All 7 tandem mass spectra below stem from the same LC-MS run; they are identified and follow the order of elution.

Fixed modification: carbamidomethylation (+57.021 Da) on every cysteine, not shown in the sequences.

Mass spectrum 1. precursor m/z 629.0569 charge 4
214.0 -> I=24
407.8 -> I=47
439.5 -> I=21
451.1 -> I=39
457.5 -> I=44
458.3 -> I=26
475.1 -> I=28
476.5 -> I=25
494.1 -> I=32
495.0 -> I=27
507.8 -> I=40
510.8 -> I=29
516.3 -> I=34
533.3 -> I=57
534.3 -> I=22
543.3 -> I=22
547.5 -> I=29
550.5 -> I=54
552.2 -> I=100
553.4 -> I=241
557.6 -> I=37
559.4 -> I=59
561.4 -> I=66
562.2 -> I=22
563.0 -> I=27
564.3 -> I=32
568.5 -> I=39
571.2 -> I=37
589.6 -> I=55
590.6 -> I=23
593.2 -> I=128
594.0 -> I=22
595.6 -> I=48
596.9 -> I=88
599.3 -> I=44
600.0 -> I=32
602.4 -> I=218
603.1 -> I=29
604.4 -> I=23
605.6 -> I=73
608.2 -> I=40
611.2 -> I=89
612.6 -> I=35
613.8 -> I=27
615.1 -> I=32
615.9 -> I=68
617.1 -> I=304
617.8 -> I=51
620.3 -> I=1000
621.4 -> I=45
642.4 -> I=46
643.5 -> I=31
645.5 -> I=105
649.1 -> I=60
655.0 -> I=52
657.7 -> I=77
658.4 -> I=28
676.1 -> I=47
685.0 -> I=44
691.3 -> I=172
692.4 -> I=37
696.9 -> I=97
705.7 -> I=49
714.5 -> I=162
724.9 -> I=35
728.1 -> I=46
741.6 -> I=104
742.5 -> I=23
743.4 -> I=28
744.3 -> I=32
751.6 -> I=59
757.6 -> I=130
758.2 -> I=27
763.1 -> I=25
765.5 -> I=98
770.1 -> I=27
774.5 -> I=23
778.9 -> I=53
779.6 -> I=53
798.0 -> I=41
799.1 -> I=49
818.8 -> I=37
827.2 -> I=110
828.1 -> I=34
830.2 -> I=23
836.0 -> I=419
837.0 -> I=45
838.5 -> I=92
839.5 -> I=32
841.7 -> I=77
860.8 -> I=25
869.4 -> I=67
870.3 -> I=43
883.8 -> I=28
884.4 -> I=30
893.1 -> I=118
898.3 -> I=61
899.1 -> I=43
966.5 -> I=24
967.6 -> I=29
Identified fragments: 533.3: y5, 620.3: y6 +S, 691.3: y7 +A, 966.5: y9 +QF, 741.6: y13(2+), 645.5: y17(3+), 757.6: y20(3+) +AQH, 696.9: b12-18(2+), 765.5: b13-18(2+), 552.2: y10(2+) or a5, 602.4: y6-18 or b15-18(3+), 838.5: y8 or b14(2+), 534.3: y5 iso1, 621.4: y6 iso1, 692.4: y7 iso1
Leading candidate: ENAQHHDSLIQHHQFASGTSIR (prob. 0.99)
Mods: none | Molecular formula: C106H161N37O35 | Precursor error: +1.2 ppm

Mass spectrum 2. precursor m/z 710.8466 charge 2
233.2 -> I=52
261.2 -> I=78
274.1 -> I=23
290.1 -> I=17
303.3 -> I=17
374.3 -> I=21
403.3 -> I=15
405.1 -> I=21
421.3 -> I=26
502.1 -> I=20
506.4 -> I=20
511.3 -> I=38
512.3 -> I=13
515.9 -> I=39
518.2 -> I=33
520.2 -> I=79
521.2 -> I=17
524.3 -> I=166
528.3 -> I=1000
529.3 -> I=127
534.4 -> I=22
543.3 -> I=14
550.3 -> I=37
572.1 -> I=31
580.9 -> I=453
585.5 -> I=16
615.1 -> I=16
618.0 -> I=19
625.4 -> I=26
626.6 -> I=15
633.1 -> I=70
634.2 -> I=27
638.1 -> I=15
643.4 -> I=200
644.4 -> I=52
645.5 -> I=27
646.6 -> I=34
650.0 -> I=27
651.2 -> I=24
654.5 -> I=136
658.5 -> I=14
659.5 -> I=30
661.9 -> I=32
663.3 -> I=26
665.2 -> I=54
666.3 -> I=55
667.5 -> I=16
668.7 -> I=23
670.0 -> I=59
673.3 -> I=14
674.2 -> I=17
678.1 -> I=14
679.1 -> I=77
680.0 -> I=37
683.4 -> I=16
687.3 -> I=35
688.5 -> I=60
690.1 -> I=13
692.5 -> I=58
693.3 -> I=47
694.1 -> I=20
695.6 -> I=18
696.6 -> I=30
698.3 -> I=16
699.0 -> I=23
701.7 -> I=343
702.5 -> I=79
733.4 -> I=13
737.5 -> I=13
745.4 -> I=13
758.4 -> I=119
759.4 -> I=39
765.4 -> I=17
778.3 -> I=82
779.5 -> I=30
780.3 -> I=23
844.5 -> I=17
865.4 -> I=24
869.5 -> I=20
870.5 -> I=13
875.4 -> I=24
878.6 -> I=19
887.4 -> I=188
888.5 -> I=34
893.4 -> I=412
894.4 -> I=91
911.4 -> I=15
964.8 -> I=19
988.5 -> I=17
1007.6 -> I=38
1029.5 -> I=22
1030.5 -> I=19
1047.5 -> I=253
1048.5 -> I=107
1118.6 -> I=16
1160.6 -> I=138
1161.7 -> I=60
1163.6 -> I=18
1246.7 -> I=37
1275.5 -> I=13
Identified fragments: 528.3: y4, 643.4: y5 +D, 758.4: y6 +D, 887.4: y7 +E, 1047.5: y8 +C, 524.3: y8(2+), 1160.6: y9 +I, 580.9: y9(2+), 654.5: y10(2+) +F, 261.2: b2 +IF, 374.3: b3 +I, 534.4: b4 +C, 663.3: b5 +E, 778.3: b6 +D, 893.4: b7 +D, 1246.7: b10 +PKQ, 511.3: y4-17, 625.4: y5-18, 1029.5: y8-18, 875.4: b7-18, 233.2: a2, 865.4: a7, 701.7: p-18(2+), 512.3: y4-17 iso1, 529.3: y4 iso1, 644.4: y5 iso1, 759.4: y6 iso1, 779.5: b6 iso1, 888.5: y7 iso1, 894.4: b7 iso1, 1048.5: y8 iso1, 1161.7: y9 iso1
Leading candidate: IFICEDDPKQR (prob. 0.99)
Mods: only the fixed ones | Molecular formula: C61H97N17O20S | Precursor error: -2.1 ppm

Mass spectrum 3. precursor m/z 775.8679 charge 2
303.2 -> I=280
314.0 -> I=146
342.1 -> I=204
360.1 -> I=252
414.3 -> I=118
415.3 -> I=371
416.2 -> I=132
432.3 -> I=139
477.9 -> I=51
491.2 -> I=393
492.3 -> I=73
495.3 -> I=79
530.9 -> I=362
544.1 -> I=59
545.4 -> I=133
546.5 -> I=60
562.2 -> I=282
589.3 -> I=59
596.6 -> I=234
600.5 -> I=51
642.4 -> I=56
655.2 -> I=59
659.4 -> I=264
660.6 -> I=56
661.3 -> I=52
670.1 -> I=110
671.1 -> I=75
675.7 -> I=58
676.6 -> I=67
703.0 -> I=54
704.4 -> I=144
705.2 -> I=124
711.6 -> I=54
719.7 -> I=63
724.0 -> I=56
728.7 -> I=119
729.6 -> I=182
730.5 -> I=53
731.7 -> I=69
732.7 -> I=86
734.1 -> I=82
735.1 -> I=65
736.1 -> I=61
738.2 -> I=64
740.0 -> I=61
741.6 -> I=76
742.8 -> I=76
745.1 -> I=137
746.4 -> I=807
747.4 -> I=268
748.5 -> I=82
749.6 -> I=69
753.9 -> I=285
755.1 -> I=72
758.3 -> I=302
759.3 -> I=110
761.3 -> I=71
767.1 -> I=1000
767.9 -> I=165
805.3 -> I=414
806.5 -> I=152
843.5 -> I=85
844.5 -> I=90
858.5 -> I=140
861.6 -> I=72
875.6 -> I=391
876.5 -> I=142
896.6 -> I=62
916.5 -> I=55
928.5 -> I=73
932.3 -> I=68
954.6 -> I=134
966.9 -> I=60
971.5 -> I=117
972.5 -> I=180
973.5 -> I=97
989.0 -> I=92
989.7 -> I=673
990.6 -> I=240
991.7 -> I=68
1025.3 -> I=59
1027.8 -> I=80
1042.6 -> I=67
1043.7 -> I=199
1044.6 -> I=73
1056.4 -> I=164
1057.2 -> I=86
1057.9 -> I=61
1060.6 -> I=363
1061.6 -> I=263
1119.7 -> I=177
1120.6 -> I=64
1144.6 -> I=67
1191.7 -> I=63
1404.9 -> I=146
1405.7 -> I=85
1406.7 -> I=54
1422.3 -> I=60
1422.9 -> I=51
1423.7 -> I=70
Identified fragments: 303.2: y2 +RK, 432.3: y3 +E, 545.4: y4 +I, 659.4: y5 +N, 746.4: y6 +S, 875.6: y7 +E, 989.7: y8 +N, 495.3: y8(2+), 1060.6: y9 +A, 530.9: y9(2+), 1191.7: y10 +M, 596.6: y10(2+), 670.1: y11(2+) +F, 360.1: b3 +[Gln->pyro-Glu]-QTF, 491.2: b4 +M, 562.2: b5 +A, 805.3: b7 +NE, 414.3: y3-18, 415.3: y3-17, 642.4: y5-17, 971.5: y8-18, 972.5: y8-17, 1042.6: y9-18, 342.1: b3-18, 767.1: p-18(2+), 416.2: y3-17 iso1, 492.3: b4 iso1, 546.5: y4 iso1, 660.6: y5 iso1, 747.4: y6 iso1, 806.5: b7 iso1, 876.5: y7 iso1, 973.5: y8-17 iso1, 990.6: y8 iso1, 1061.6: y9 iso1
Leading candidate: [Gln->pyro-Glu]-QTFMANESNIERK (prob. 0.99)
Mods: cyclisation to pyroglutamate on the N-terminus | Molecular formula: C65H103N19O23S | Precursor error: +1.1 ppm

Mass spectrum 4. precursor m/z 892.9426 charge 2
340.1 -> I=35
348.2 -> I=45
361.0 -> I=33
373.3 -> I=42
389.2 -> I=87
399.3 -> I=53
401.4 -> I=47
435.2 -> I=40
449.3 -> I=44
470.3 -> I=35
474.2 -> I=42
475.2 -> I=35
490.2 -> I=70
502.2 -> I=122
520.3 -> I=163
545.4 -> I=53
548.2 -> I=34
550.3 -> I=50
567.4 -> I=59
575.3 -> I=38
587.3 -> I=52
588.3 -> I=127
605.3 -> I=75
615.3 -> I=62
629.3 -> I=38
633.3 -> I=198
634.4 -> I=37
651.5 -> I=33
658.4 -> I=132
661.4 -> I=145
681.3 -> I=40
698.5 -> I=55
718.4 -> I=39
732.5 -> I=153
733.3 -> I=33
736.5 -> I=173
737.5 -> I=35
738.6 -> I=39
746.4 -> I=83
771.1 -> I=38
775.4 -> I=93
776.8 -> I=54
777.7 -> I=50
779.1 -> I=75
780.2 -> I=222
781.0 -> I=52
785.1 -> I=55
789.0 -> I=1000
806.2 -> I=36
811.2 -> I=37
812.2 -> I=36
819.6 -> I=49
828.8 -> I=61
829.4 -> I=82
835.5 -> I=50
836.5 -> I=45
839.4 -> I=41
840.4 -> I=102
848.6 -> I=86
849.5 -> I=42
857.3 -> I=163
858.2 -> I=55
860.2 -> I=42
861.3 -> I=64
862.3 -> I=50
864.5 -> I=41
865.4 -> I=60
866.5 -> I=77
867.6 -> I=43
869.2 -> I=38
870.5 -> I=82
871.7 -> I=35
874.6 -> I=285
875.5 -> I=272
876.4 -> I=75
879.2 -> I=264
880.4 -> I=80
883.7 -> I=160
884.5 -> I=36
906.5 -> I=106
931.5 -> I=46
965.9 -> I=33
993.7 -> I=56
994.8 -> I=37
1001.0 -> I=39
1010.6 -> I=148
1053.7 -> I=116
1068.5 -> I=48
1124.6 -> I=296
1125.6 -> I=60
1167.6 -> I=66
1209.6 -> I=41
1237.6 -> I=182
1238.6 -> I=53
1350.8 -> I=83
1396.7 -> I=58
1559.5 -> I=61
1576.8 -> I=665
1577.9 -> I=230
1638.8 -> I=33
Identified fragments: 389.2: y3 +NQK, 490.2: y4 +T, 732.5: y6 +NQ, 1010.6: y8 +MF, 1124.6: y9 +N, 1237.6: y10 +L, 1350.8: y11 +L, 1576.8: y13 +PE, 789.0: y13(2+), 435.2: b4, 548.2: b5 +L, 661.4: b6 +L, 775.4: b7 +N, 906.5: b8 +M, 1053.7: b9 +F, 1167.6: b10 +N, 1396.7: b12 +QT, 1638.8: b14 +NQ, 780.2: y13-18(2+), 848.6: y14-18(2+), 520.3: a5, 633.3: a6, 733.3: y6 iso1, 1125.6: y9 iso1, 1238.6: y10 iso1, 1577.9: y13 iso1
Leading candidate: AHPELLNMFNQTNQK (prob. 0.99)
Mods: none | Molecular formula: C77H121N23O24S | Precursor error: +1.7 ppm

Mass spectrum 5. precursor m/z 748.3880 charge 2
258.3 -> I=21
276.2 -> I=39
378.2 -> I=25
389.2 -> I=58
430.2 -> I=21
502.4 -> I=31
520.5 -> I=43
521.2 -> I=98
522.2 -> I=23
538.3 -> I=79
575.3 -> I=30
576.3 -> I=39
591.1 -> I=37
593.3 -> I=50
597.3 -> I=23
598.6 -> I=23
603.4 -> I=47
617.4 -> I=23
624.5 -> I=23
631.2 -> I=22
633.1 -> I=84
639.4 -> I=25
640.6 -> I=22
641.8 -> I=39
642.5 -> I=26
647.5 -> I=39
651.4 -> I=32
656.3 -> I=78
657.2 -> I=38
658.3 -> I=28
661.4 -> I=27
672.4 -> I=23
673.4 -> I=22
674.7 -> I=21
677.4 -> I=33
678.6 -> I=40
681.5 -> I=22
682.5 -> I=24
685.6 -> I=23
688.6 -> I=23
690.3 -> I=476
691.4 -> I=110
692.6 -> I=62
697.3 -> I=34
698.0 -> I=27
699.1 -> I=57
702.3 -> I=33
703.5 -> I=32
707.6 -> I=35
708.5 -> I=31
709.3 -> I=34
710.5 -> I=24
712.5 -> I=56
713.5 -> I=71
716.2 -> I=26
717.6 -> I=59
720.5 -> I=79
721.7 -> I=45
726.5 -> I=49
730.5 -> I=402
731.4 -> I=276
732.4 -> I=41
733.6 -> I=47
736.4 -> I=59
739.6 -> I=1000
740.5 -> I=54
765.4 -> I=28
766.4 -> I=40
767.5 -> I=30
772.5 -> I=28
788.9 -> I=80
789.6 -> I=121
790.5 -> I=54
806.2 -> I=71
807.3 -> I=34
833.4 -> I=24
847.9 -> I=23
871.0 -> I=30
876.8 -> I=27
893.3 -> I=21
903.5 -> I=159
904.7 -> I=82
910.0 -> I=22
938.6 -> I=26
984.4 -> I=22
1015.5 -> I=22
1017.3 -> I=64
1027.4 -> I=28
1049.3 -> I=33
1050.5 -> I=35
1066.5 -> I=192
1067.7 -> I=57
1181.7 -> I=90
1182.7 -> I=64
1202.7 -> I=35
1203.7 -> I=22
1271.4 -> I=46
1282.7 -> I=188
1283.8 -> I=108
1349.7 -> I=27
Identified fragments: 276.2: y2 +EK, 389.2: y3 +I, 502.4: y4 +L, 603.4: y5 +T, 690.3: y6 +S, 789.6: y7 +V, 903.5: y8 +N, 1066.5: y9 +Y, 1181.7: y10 +D, 1282.7: y11 +T, 430.2: b4, 593.3: b5 +Y, 806.2: b7 +NV, 893.3: b8 +S, 1349.7: b12, 672.4: y6-18, 633.1: y11-18(2+), 575.3: b5-18, 576.3: b5-17, 739.6: p-18(2+), 691.4: y6 iso1, 790.5: y7 iso1, 807.3: b7 iso1, 904.7: y8 iso1, 1182.7: y10 iso1, 1283.8: y11 iso1
Leading candidate: VNTDYNVSTLIEK (prob. 0.99)
Mods: none | Molecular formula: C65H106N16O24 | Precursor error: +3.2 ppm

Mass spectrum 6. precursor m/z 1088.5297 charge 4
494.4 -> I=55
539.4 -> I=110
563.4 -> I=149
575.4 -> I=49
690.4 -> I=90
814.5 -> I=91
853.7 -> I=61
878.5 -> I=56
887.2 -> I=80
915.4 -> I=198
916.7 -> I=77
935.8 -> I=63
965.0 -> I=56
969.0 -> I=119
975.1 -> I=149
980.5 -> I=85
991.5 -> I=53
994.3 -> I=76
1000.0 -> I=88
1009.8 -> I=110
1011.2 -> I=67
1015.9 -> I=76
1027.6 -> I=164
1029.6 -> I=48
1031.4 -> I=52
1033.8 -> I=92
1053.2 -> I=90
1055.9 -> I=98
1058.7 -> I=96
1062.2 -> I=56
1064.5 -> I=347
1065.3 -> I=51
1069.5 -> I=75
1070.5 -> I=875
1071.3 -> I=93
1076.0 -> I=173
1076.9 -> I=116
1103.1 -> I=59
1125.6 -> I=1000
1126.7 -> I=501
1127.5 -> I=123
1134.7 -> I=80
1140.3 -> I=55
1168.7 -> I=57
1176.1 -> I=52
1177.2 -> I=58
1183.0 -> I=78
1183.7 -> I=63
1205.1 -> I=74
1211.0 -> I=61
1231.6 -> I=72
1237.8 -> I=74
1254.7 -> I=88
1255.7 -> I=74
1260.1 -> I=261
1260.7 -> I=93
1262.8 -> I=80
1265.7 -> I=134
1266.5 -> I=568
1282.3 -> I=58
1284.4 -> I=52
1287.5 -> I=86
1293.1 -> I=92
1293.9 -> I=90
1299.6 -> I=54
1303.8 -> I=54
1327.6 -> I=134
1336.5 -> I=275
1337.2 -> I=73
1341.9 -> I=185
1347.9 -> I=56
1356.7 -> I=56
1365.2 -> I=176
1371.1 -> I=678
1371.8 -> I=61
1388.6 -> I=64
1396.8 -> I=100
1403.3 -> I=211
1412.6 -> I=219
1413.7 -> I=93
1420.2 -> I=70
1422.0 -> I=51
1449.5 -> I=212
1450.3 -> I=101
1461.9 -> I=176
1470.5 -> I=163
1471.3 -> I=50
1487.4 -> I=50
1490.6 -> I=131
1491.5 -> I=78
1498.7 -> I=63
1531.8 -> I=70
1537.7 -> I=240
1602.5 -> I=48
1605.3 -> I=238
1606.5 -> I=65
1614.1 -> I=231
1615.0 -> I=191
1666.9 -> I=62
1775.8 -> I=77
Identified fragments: 814.5: y6, 915.4: y7 +T, 1125.6: y9 +PL, 563.4: y9(2+), 1254.7: y10 +E, 1412.6: y12 +GT, 1775.8: y15 +YTV, 1365.2: y23(2+), 1449.5: y25(2+) +PA, 1341.9: y35(3+), 1371.1: y36(3+) +S, 1470.5: b26(2+), 980.5: b26(3+), 1498.7: b27(2+) +G, 1614.1: b29(2+) +TE, 1126.7: y9 iso1, 1255.7: y10 iso1, 1413.7: y12 iso1
Leading candidate: QLSNISYTNNATFPAYHRPTSPDYTVGTEPLTQQTYFK (prob. 0.90)
Mods: none | Molecular formula: C196H288N50O63 | Precursor error: +0.6 ppm

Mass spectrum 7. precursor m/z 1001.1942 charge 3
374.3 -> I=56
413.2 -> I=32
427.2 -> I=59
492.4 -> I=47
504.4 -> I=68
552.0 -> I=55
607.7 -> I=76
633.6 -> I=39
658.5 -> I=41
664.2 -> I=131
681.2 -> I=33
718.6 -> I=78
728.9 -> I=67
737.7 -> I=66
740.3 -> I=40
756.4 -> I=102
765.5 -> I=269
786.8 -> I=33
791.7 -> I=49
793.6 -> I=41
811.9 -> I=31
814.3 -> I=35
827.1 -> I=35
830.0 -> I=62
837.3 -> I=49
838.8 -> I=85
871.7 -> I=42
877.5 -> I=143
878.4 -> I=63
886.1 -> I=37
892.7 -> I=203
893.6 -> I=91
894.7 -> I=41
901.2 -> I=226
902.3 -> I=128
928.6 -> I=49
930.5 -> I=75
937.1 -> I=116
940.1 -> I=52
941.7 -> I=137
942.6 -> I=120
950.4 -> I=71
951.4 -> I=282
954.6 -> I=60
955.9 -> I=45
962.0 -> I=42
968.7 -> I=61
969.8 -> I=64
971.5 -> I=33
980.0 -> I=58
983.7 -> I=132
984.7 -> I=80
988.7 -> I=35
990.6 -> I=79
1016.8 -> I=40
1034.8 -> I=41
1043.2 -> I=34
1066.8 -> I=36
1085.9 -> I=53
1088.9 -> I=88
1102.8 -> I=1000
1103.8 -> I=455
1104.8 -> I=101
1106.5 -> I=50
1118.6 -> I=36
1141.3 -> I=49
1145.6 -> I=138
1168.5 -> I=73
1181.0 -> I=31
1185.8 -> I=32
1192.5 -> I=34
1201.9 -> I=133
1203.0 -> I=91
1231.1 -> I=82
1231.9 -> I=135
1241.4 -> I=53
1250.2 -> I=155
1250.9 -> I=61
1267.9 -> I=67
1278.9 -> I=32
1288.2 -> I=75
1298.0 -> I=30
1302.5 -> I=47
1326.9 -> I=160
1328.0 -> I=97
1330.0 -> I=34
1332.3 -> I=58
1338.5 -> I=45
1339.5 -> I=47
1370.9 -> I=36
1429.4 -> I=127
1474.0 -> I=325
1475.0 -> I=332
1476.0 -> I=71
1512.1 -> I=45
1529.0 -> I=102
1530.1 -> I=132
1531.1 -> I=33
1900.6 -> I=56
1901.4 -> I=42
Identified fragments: 504.4: y4, 633.6: y5 +E, 791.7: y7 +SA, 892.7: y8 +T, 1102.8: y10 +PI, 552.0: y10(2+), 1201.9: y11 +V, 1529.0: y14 +PTE, 838.8: y15(2+) +F, 983.7: b9, 492.4: b9(2+), 1326.9: b12 +TEL, 664.2: b12(2+), 1474.0: b13 +F, 737.7: b13(2+), 901.2: b16(2+) +PTE, 988.7: y9-17, 941.7: b17-18(2+), 893.6: y8 iso1, 984.7: b9 iso1, 1103.8: y10 iso1, 1203.0: y11 iso1, 1328.0: b12 iso1, 1475.0: b13 iso1
Leading candidate: FAQDLGHTITELFPTEVPITSAEPFIK (prob. 0.99)
Mods: none | Molecular formula: C140H213N31O42 | Precursor error: +4.1 ppm

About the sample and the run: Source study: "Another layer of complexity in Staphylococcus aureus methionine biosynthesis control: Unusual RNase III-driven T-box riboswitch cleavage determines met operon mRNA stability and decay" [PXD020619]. The sample analysed here came from Staphylococcus aureus subsp. aureus str. Newman. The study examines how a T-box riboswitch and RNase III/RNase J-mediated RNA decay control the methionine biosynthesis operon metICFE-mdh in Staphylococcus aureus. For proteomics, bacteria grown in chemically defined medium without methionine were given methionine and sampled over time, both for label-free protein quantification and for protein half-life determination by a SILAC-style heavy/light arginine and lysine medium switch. Sample conditions: strain: Newman; material: cells; medium: chemically defined medium without methionine; treatment: methionine addition after methionine deprivation; dose: 10 mM methionine; time: 60 min after methionine addition; method: Orbitrap Elite, label-free. Proteolysis: trypsin. Peptides were fragmented with CID. Fragments were measured at unit resolution, so match them within 0.5 m/z.